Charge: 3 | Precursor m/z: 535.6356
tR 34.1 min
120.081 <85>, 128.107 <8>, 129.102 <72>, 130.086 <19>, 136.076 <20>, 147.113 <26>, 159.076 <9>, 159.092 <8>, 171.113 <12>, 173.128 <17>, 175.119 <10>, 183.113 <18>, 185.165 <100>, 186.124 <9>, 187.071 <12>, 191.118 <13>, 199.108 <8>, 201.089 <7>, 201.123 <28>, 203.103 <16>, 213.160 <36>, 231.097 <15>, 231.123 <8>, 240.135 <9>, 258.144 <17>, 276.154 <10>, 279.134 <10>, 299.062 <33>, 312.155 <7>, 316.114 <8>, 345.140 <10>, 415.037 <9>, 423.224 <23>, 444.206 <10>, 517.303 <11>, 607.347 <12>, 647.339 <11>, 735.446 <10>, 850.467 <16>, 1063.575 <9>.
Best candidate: VLVTENVDKAIFEK, confident, 99%
Modified residues: none | Monoisotopic mass: 1603.8821 Da | Share of listed intensity explained: 73% | Cleavages seen: 9 of 13 | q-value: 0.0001 | Precursor neutral mass: 1603.885 Da | Cleavage: one end was not made by the enzyme | Order not fixed by the main ion series: V1-L2, T4-E5, N6-V7, A10-I11
Peak labels:
120.081 <85> Imm-F, 128.107 <8> none, 129.102 <72> y1-H2O, 130.086 <19> y1-NH3, 136.076 <20> none, 147.113 <26> y1, 159.076 <9> none, 159.092 <8> none, 171.113 <12> none, 173.128 <17> int(VT-CO), 175.119 <10> none, 183.113 <18> int(VT-H2O), 185.165 <100> a2, 186.124 <9> none, 187.071 <12> none, 191.118 <13> none, 199.108 <8> none, 201.089 <7> none, 201.123 <28> int(VT), 203.103 <16> int(TE-CO), 213.160 <36> b2, 231.097 <15> int(TE), 231.123 <8> none, 240.135 <9> none, 258.144 <17> y2-H2O, 276.154 <10> y2, 279.134 <10> none, 299.062 <33> none, 312.155 <7> none, 316.114 <8> none, 345.140 <10> int(TEN), 415.037 <9> none, 423.224 <23> y3, 444.206 <10> int(VTEN), 517.303 <11> none, 607.347 <12> y5, 647.339 <11> y11++, 735.446 <10> y6, 850.467 <16> y7, 1063.575 <9> y9.

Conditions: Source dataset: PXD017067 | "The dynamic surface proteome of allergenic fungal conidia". Recorded for this sample: organism: Alternaria alternata; material: resting conidia. Peptides were produced with trypsin as the protease. The mass spectrometer was Q Exactive.